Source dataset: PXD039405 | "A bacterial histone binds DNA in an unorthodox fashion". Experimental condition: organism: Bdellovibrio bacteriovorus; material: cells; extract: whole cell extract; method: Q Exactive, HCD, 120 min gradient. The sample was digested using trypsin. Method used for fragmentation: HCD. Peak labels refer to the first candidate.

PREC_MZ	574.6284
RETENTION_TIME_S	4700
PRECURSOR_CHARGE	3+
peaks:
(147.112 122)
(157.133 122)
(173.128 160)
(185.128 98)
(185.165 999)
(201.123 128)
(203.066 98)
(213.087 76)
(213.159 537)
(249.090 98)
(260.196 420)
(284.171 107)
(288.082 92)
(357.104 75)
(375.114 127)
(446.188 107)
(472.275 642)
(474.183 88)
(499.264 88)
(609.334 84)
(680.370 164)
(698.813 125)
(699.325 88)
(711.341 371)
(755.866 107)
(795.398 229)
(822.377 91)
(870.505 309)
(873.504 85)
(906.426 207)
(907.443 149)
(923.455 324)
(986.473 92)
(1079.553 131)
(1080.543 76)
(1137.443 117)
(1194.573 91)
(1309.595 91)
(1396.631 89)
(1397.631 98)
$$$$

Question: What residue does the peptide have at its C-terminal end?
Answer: Lysine, i.e. K.

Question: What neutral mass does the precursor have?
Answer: 1720.863 Da; that is (m/z − 1.00728) times 3.

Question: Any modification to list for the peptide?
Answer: None.

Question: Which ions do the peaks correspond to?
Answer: y1 (147.11), y2 (260.20), y4 (472.28), y5 (609.33), y6 (680.37), y7 (795.40), y8 (923.46), y10 (1079.55), y11 (1194.57), y12 (1309.60), y13 (1396.63), y13^2 (698.81), b2 (213.16), y8-NH3 (906.43), a2 (185.17), int(IS-CO) (173.13), int(IS) (201.12), int(SD) (203.07), int(PD) (213.09), int(DDG) (288.08), int(SDDG) (375.11), y13 M+1 (1397.63)

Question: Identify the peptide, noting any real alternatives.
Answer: IVISDDGVQDAHPDLK (0.99)

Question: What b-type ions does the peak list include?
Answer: b2.